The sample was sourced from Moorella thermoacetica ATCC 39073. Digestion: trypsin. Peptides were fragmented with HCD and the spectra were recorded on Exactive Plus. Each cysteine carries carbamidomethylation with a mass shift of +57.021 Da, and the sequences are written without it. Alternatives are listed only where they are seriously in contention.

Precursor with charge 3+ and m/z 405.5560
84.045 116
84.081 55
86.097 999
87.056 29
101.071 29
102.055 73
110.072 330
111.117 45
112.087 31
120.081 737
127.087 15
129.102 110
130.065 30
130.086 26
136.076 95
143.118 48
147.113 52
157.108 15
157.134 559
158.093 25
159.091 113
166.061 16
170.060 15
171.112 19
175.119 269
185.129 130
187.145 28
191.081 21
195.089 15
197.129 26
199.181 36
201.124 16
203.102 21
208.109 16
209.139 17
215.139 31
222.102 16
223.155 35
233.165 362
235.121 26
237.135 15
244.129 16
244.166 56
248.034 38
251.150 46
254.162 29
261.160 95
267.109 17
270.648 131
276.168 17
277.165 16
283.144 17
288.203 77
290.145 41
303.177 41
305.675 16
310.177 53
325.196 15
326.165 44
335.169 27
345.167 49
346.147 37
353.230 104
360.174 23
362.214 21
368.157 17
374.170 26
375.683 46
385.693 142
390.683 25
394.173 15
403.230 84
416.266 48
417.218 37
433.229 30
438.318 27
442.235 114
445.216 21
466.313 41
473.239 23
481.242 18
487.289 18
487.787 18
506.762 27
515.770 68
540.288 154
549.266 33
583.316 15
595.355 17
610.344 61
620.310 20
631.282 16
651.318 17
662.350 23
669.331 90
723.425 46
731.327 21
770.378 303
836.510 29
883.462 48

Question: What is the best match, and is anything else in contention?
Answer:
1. ALFLTEHLDR (0.99)

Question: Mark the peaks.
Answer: 86.097: Imm-L/I, 120.081: Imm-F, 157.134: a2+, 233.165: internal LF-CO, 110.072: Imm-H, 770.378: y6+, 175.119: y1+, 540.288: y4+, 385.693: y6++, 270.648: y4++, 185.129: b2+, 84.045: Imm-E-H2O, 442.235: y7++, 261.160: internal LF, 669.331: y5+, 403.230: y3+, 102.055: Imm-E, 515.770: y8++, 883.462: y7+, 251.150: internal HL, 326.165: y5-H2O++, 290.145: y2+, 223.155: internal HL-CO, 215.139: internal LT, 112.087: Imm-R-NH3, 433.229: y7-H2O++, 187.145: internal LT-CO, 506.762: y8-H2O++, 335.169: y5++, 197.129: internal LT-H2O, 158.093: y1-NH3+, 481.242: internal LTEH, 267.109: internal EH, 368.157: internal TEH, 651.318: y5-H2O+, 157.108: y1-H2O+

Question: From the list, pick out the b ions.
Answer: b2.

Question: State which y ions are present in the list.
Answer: y1, y2, y3, y4, y5, y6, y7 and y8.